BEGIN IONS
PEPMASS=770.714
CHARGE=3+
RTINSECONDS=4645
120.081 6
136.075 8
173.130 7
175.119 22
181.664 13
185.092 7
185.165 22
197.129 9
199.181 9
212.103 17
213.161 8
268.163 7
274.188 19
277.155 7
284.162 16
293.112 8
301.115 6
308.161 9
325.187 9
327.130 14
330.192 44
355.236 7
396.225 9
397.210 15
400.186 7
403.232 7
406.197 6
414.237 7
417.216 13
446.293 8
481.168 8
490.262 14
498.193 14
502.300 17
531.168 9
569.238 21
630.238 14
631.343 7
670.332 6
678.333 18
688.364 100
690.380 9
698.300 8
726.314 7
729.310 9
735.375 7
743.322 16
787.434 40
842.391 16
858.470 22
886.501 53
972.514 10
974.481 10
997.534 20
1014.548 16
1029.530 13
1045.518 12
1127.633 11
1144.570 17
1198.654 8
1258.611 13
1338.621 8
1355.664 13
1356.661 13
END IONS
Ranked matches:
1) IVDDDGQVLPNDGNAVGEVEVR [high]
PTMs: none
Elemental formula: C96H156N28O38
Theoretical neutral mass: 2309.1135 Da
Share of listed intensity explained: 51%
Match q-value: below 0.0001
From protein: Long-chain-fatty-acid--CoA ligase FadD13 (fadD14, O53406)
Residues: 368-389
Species: Mycobacterium tuberculosis
Precursor neutral mass: 2309.120 Da
Order not shown by the fragments: I1-V2, D3-Q7
Matched peaks: y1 at 175.119; a2 at 185.165; int(PN) at 212.103; b2 at 213.161; y2 at 274.188; int(DGQ) at 301.115; int(LPN) at 325.187; int(PND) at 327.130; int(DGQV) at 400.186; y3 at 403.232; int(PNDGN) at 498.193; y4 at 502.300; y5 at 631.343; y13++ at 678.333; y6 at 688.364; b7 at 743.322; y7 at 787.434; b8 at 842.391; y8 at 858.470; y9 at 972.514; y10 at 1029.530; y11 at 1144.570; y12 at 1258.611; b13 at 1338.621; y13 at 1355.664; y13 M+1 at 1356.661

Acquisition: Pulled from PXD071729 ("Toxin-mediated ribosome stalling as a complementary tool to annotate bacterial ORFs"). Species sampled: Mycobacterium tuberculosis H37Rv. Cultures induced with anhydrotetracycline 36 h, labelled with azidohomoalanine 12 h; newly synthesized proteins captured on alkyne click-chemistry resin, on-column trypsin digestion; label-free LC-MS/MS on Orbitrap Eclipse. Digestion enzyme: trypsin. Note that the instrument was Orbitrap Eclipse.